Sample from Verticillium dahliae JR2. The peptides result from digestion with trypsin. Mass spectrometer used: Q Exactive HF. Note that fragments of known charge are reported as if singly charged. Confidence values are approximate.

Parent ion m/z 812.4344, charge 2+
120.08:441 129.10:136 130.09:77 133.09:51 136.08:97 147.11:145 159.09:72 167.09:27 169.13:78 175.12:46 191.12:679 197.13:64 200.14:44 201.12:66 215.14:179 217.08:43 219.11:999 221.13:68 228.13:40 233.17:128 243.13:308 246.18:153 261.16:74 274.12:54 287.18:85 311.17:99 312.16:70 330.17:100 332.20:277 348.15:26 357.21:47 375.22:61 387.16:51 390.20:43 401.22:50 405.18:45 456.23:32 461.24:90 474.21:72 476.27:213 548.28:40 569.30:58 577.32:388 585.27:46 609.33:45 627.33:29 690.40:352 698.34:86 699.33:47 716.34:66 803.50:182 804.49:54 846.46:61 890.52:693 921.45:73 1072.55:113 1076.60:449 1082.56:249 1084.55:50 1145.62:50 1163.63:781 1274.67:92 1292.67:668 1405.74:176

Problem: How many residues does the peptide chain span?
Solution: The peptide is 14 residues long.

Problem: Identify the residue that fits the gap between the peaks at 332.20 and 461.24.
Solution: Gap 129.04: glutamate (E), residue mass 129.04.

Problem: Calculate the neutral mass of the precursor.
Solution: 1622.854 Da [(m/z − 1.00728) × 2].

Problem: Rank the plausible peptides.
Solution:
#1 AFIESWSLLTTEVK (0.99)

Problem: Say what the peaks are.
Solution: imm. F at 120.08; y1-H2O at 129.10; y1-NH3 at 130.09; y1 at 147.11; imm. W at 159.09; a2 at 191.12; internal LT-H2O at 197.13; internal SL at 201.12; internal LT at 215.14; internal ES at 217.08; b2 at 219.11; internal FI-CO at 233.17; internal IE at 243.13; y2 at 246.18; internal FI at 261.16; internal SW at 274.12; internal IES-H2O at 312.16; internal IES at 330.17; b3 at 332.20; y3-H2O at 357.21; y3 at 375.22; internal FIE at 390.20; b4 at 461.24; y4 at 476.27; y5 at 577.32; y6 at 690.40; b6-H2O at 716.34; y8 at 890.52; y9 at 1076.60; y10-H2O at 1145.62; y10 at 1163.63; y11-H2O at 1274.67; y11 at 1292.67

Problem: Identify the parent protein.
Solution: Probable enoyl-CoA hydratase, mitochondrial (VDGE_03757, A0A444RKU7), residues 112 to 125 (other genes whose proteins hold it: 1).

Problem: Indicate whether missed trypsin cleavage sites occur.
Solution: Zero missed sites.

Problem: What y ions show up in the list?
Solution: y1, y2, y3, y4, y5, y6, y8, y9, y10 and y11.

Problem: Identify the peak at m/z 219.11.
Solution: The identity of the m/z 219.11 peak is b2: the first 2 residues (AF), charge 1+.